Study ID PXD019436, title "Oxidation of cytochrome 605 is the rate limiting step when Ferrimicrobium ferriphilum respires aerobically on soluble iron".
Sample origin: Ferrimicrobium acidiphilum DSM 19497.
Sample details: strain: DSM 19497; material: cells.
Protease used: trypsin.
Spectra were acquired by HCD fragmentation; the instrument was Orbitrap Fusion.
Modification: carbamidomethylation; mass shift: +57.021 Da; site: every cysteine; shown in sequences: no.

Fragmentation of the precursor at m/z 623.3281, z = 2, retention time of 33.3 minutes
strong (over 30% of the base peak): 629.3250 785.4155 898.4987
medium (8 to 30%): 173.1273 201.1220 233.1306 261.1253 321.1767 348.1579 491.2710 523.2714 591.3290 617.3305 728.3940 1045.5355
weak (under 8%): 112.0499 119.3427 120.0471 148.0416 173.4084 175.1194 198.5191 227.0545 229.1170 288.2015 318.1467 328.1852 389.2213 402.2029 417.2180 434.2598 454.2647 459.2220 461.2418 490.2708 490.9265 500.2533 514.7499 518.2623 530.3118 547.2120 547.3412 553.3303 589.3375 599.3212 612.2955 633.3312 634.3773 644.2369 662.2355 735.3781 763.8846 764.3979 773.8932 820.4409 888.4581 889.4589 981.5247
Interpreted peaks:
ion	m/z
a_2	173.1273
y_1	175.1194
b_2	201.1220
internal LM[+15.9949]-CO	233.1306
internal LM[+15.9949]	261.1253
y_2	288.2015
internal M[+15.9949]LG	318.1467
b_3	348.1579
internal M[+15.9949]LGV	417.2180
b_5-CH4SO	454.2647
b_4	461.2418
a_5	490.2708
y_9-CH4SO++	491.2710
b_5-H2O	500.2533
b_5	518.2623
y_9++	523.2714
b_6-CH4SO	553.3303
a_6	589.3375
parent-CH4SO++	591.3290
b_6-H2O	599.3212
y_5-NH3	612.2955
b_6	617.3305
y_5	629.3250
y_6	728.3940
y_7	785.4155
y_8	898.4987
y_9	1045.5355
ID: SLM[+15.9949]LGVPDELR [99%]
Mods: oxidation on M3
Elemental formula: C53H92N14O18S
Theoretical neutral mass: 1244.6435 Da
Intensity explained: 82%
Bond coverage: 7 of 10
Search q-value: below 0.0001
Species: Ferrimicrobium acidiphilum
Observed mass: 1244.642 Da
Residues whose order the peaks leave open: S1-L2, P7-E9